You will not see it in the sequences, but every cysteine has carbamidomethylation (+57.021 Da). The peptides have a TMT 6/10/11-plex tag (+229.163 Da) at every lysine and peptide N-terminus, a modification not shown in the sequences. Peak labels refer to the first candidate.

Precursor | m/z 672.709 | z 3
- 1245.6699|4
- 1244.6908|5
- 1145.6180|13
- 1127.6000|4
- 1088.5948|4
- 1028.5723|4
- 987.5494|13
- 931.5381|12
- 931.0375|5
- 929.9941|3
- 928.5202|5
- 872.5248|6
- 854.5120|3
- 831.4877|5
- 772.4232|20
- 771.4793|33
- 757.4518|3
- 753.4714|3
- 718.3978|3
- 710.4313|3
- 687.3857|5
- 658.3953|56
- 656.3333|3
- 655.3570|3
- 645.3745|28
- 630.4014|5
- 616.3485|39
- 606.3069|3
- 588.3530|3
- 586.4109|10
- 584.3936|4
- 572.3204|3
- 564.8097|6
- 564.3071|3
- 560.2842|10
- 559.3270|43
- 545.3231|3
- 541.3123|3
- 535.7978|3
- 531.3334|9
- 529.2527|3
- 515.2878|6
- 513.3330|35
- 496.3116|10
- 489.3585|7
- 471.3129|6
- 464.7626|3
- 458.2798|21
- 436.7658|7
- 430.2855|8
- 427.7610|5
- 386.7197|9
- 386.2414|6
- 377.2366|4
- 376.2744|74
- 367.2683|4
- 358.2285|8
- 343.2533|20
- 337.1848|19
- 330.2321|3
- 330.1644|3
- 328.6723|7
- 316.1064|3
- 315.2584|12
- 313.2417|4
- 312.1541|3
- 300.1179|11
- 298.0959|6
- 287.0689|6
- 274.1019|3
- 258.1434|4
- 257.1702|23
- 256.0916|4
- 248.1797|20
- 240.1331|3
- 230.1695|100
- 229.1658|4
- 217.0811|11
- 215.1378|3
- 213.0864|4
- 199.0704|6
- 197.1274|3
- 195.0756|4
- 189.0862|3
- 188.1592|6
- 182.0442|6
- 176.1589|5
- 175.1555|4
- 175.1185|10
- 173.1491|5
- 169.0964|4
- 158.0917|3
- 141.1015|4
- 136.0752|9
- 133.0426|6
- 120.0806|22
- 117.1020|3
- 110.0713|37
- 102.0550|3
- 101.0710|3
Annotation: [(376.2744, "y(1) +K"), (513.3330, "y(2) +H"), (257.1702, "y(2)++"), (337.1848, "y(3)++ +C"), (386.7197, "y(4)++ +V"), (928.5202, "y(6) +GV"), (464.7626, "y(6)++"), (515.2878, "y(7)++ +T"), (343.2533, "b(1) +L"), (430.2855, "b(2) +S"), (559.3270, "b(3) +E"), (658.3953, "b(4) +V"), (771.4793, "b(5) +I"), (872.5248, "b(6) +T"), (987.5494, "b(7) +D"), (1088.5948, "b(8) +T"), (1145.6180, "b(9) +G"), (1244.6908, "b(10) +V"), (496.3116, "y(2)-NH3"), (655.3570, "y(3)-H2O"), (656.3333, "y(3)-NH3"), (328.6723, "y(3)-NH3++"), (541.3123, "b(3)-H2O"), (753.4714, "b(5)-H2O"), (854.5120, "b(6)-H2O"), (315.2584, "a(1)"), (531.3334, "a(3)"), (630.4014, "a(4)"), (189.0862, "internal SE-CO"), (197.1274, "internal IT-H2O"), (199.0704, "internal SE-H2O"), (215.1378, "internal IT"), (217.0811, "internal SE"), (240.1331, "internal TGV-H2O"), (256.0916, "internal DTG-H2O"), (258.1434, "internal TGV"), (274.1019, "internal DTG"), (298.0959, "internal CH"), (312.1541, "internal ITD-H2O"), (330.1644, "internal ITD"), (102.0550, "imm(E)"), (110.0713, "imm(H)"), (133.0426, "imm(C(cam))"), (230.1695, "tag ion")]
Best candidate: LSEVITDTGVVCHK [confident]
Elemental formula: C82[13C]8H152N20[15N]2O27S
Explained intensity: 61%
Bond coverage: 13 of 13
From protein: Ras GTPase-activating protein 3 (Rasa3, Q60790)
Location: 133-146
Species: Mus musculus
Neutral mass: 2015.105 Da

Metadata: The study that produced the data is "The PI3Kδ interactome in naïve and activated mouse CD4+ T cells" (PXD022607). The sample material stems from Mus musculus. Sample details: material: CD4+ T cell blasts; extract: streptavidin affinity purification; mixed: p110δ-AviTag vs control pull-down, unstimulated vs TCR-stimulated. Digest: trypsin. Precursors were fragmented using HCD; instrument: Q Exactive Plus.